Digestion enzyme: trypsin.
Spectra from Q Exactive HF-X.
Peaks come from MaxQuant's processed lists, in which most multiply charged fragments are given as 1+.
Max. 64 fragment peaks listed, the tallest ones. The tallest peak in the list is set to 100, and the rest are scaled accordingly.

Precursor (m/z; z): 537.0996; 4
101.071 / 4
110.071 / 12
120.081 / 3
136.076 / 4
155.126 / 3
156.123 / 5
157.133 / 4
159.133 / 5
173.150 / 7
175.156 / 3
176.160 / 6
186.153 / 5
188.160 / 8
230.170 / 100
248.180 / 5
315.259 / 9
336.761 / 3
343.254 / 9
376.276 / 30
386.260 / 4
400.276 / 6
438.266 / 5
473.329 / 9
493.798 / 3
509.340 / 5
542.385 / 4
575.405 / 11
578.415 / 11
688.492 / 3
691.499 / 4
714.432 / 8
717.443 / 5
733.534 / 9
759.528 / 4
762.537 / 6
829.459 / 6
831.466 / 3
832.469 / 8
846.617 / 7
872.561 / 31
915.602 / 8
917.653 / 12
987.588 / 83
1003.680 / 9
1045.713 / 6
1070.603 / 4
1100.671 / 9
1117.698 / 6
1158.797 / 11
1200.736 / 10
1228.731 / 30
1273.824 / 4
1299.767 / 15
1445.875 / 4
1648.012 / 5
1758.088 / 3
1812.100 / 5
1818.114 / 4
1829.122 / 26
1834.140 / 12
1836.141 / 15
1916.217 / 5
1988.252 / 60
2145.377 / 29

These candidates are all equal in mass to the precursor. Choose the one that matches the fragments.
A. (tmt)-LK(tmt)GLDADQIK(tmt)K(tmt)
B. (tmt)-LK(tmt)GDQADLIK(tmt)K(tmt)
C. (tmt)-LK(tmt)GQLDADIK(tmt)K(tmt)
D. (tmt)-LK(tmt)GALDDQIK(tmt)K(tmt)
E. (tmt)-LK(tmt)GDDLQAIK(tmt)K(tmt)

The answer is E, (tmt)-LK(tmt)GDDLQAIK(tmt)K(tmt).

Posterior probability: 99%
Annotation: 101.071 = Imm-Q, 230.170 = tag ion, 315.259 = a1, 343.254 = b1, 376.276 = y1, 542.385 = int(AIK(tmt)), 714.432 = y9-H2O 2+, 733.534 = y2, 846.617 = y3, 872.561 = b4, 917.653 = y4, 987.588 = b5, 1045.713 = y5, 1100.671 = b6, 1158.797 = y6, 1200.736 = a7, 1228.731 = b7, 1273.824 = y7, 1299.767 = b8, 1445.875 = y9, 2145.377 = parent